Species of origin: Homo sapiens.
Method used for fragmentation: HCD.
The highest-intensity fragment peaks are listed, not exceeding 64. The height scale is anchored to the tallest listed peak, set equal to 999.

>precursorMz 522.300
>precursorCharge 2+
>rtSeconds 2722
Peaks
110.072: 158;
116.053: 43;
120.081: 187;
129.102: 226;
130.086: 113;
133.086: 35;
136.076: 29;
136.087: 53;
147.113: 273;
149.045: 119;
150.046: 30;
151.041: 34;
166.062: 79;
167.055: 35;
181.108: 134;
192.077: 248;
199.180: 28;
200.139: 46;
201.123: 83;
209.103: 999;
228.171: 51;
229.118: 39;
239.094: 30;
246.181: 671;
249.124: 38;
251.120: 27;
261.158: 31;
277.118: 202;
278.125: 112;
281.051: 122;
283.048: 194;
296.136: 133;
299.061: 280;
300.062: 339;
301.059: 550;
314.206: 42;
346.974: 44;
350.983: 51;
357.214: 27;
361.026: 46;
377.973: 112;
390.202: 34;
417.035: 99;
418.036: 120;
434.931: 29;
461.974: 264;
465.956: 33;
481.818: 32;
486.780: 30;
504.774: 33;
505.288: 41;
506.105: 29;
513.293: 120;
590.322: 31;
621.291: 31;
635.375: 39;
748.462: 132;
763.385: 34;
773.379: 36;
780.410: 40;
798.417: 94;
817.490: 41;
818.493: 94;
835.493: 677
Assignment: AHSIIFEVK (99%)
Modifications: none | Formula: C49H78N12O13 | Explained intensity: 58% | Protein match: Ubiquitin-like modifier-activating enzyme ATG7 (ATG7, O95352) | Residues the ladder does not order: I5-E7
Peak labels: {"y1": 147.113, "y2": 246.181, "y5": 635.375, "y6": 748.462, "y7": 835.493, "y8²⁺": 486.780, "b2": 209.103, "b3": 296.136, "b7": 798.417, "y1-H2O": 129.102, "y1-NH3": 130.086, "y2-H2O": 228.171, "y3-H2O": 357.214, "y7-H2O": 817.490, "b3-H2O": 278.125, "b7-H2O": 780.410, "a2": 181.108, "prec-H2O²⁺": 513.293, "int. SI": 201.123, "int. EV": 229.118, "int. FE-CO": 249.124, "int. IF": 261.158, "int. FE": 277.118, "int. SII": 314.206, "int. IFE": 390.202, "immonium H": 110.072, "immonium F": 120.081}